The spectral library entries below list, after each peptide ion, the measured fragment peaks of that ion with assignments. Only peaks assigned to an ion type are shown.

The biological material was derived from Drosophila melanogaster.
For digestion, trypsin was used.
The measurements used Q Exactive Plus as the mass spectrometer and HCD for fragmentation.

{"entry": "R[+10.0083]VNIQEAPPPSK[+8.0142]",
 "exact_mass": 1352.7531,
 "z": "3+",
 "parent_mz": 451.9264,
 "masses": [101.071, 102.055, 137.117, 155.127, 247.160, 266.185, 267.163, 302.678, 311.189, 339.212, 367.199, 375.711, 380.228, 422.224, 436.265, 465.317, 493.312, 515.305, 533.318, 604.354, 621.371, 715.387, 733.397, 750.414, 821.450, 844.424],
 "heights": [162, 284, 162, 75, 57, 46, 306, 40, 151, 188, 40, 107, 503, 42, 539, 204, 491, 43, 1000, 168, 287, 47, 246, 465, 96, 40],
 "assignment": ["immonium Q", "immonium E", "y1-H2O", "y1", "b4^2", "b2", "y5^2", "y6^2", "b5^2", "y3", "y7^2", "b6^2", "b3", "y8-H2O^2", "y4", "a4", "b4", "y5-H2O", "y5", "y6", "b5", "y7-H2O", "y7", "b6", "b7", "y8-NH3"]}
Confidence: firm, 99%

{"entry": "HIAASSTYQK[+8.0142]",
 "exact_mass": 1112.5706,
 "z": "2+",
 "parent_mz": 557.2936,
 "masses": [84.045, 86.097, 101.072, 110.072, 136.076, 137.117, 155.127, 185.128, 223.156, 251.150, 265.175, 266.160, 283.186, 292.130, 304.177, 322.188, 407.197, 446.249, 548.780, 634.330, 650.328, 668.339, 721.360, 792.396, 813.389, 845.424, 863.436, 959.464, 976.521],
 "heights": [81, 84, 53, 630, 235, 257, 203, 43, 1000, 772, 68, 91, 84, 33, 71, 44, 25, 68, 25, 36, 80, 67, 84, 73, 31, 35, 904, 41, 199],
 "assignment": ["immonium Q-NH3", "immonium L/I", "immonium Q", "immonium H", "immonium Y", "y1-H2O", "y1", "int(IA)", "a2", "b2", "y2-H2O", "y2-NH3", "y2", "int(YQ)", "b3-H2O", "b3", "b8-H2O^2", "y3", "precursor-NH3^2", "y5", "b7-H2O", "b7", "y6", "y7", "b8-H2O", "y8-H2O", "y8", "b9", "y9"]}
Confidence: firm, 99%

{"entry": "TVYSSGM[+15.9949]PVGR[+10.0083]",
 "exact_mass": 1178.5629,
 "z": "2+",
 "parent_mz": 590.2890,
 "masses": [136.076, 173.129, 185.128, 201.124, 223.108, 242.149, 251.103, 356.179, 364.187, 365.184, 438.270, 481.223, 490.231, 578.331, 581.284, 642.327, 665.361, 729.359, 752.393, 816.391, 915.457, 961.442, 979.455],
 "heights": [346, 1000, 112, 528, 106, 78, 97, 33, 37, 25, 199, 32, 108, 21, 29, 99, 59, 185, 107, 306, 226, 20, 436],
 "assignment": ["immonium Y", "a2", "y1", "b2", "int(YS-CO)", "y2", "int(YS)", "y7-H2O^2", "b3", "y7^2", "y4", "y9-H2O^2", "y9^2", "y6-CH4SO", "precursor-H2O^2", "y6", "y7-CH4SO", "y7", "y8-CH4SO", "y8", "y9-CH4SO", "y9-H2O", "y9"]}
Confidence: firm, 99%

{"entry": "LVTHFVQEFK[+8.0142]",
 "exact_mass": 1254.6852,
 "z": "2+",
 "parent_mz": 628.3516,
 "masses": [101.071, 102.055, 110.072, 120.081, 137.117, 155.127, 173.129, 185.165, 201.123, 211.119, 213.160, 219.149, 239.114, 247.144, 302.196, 314.207, 386.184, 413.228, 423.272, 431.238, 451.268, 471.750, 513.270, 522.274, 559.299, 570.342, 571.809, 598.336, 619.347, 658.366, 697.403, 805.434, 825.462, 942.492, 954.505, 1043.542, 1101.577],
 "heights": [258, 141, 660, 483, 471, 469, 133, 760, 124, 106, 455, 160, 545, 57, 538, 84, 81, 62, 72, 85, 107, 437, 57, 1000, 118, 61, 229, 150, 179, 211, 98, 583, 79, 255, 194, 478, 66],
 "assignment": ["immonium Q", "immonium E", "immonium H", "immonium F", "y1-H2O", "y1", "int(VT-CO)", "a2", "int(VT)", "int(TH-CO)", "b2", "int(FV-CO)", "int(TH)", "int(FV)", "y2", "b3", "int(THF)", "y3-H2O", "a4", "y3", "b4", "y7^2", "y8-H2O^2", "y8^2", "y4", "a5", "y9^2", "b5", "precursor-H2O^2", "y5", "b6", "y6", "b7", "y7", "b8", "y8", "b9"]}
Confidence: firm, 99%